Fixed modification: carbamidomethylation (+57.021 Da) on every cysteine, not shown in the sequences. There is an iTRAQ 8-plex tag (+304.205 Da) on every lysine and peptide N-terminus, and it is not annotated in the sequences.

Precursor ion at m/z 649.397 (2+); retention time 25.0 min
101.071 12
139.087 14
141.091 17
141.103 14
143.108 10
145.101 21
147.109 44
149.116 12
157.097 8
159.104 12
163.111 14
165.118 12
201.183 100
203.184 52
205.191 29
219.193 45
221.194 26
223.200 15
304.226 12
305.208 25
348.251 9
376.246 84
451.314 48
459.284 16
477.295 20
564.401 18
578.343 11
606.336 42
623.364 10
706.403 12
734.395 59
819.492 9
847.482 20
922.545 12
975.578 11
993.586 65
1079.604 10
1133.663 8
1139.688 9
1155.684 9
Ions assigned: 376.246 b1, 734.395 b5, 451.314 y1, 606.336 b3, 305.208 intact tag, 477.295 b2, 847.482 b6, 564.401 y2, 459.284 b2-H2O, 922.545 y6, 706.403 a5, 578.343 a3, 348.251 a1
Candidate peptides:
1. ATEAGLK | very strong, 98%
Calculated mass: 1296.7863 Da; Explained intensity: 38%; Cleavages seen: 5 of 6; Stretches of unproven order: A4-G5

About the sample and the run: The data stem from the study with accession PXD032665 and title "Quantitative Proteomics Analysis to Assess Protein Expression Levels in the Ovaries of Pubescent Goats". The sample is from Capra hircus. Experimental condition: strain: Anhui white goat; material: ovary; itraq mix: prepubertal and pubertal ovaries. Proteins were digested with trypsin. Instrument | Q Exactive HF.